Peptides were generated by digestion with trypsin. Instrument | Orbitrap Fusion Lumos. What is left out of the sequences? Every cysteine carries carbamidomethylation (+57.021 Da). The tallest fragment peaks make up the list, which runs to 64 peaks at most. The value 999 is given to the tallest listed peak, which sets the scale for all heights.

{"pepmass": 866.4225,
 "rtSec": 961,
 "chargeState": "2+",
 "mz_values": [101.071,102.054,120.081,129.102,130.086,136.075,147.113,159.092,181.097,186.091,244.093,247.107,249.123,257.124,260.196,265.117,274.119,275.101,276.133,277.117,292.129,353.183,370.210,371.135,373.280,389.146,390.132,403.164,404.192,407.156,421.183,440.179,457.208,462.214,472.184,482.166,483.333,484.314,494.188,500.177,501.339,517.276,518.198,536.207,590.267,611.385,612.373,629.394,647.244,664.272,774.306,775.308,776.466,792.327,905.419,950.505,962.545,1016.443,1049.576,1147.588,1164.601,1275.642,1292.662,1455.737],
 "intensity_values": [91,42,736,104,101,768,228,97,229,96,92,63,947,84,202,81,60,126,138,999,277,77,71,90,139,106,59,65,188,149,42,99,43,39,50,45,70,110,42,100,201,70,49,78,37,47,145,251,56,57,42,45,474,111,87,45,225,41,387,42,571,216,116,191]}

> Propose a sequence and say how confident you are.
FEYQDSWFQQLLK
Estimated confidence: very high, 99%
Could also be: none

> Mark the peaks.
101.071,imm. Q
102.054,imm. E
120.081,imm. F
129.102,y1-H2O
130.086,y1-NH3
136.075,imm. Y
147.113,y1
159.092,imm. W
244.093,int QD
249.123,a2
257.124,int QQ
260.196,y2
274.119,int SW
276.133,int FQ
277.117,b2
292.129,int YQ
370.210,int QQL
371.135,int DSW-H2O
373.280,y3
389.146,int DSW
404.192,int FQQ
407.156,int YQD
421.183,int SWF
440.179,b3
462.214,int WFQ
484.314,y4-NH3
494.188,int YQDS
501.339,y4
517.276,int FQQL
590.267,int WFQQ
612.373,y5-NH3
629.394,y5
776.466,y6
962.545,y7
1049.576,y8
1164.601,y9
1275.642,y10-NH3
1292.662,y10

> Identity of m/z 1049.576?
You are looking at y8 at m/z 1049.576, which corresponds to the last 8 residues (SWFQQLLK), charge 1+.

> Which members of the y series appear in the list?
y1, y2, y3, y4, y5, y6, y7, y8, y9 and y10.

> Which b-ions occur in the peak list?
b2 and b3.

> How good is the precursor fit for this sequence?
We calculate m/z 866.4225, so the error is 0.0 ppm.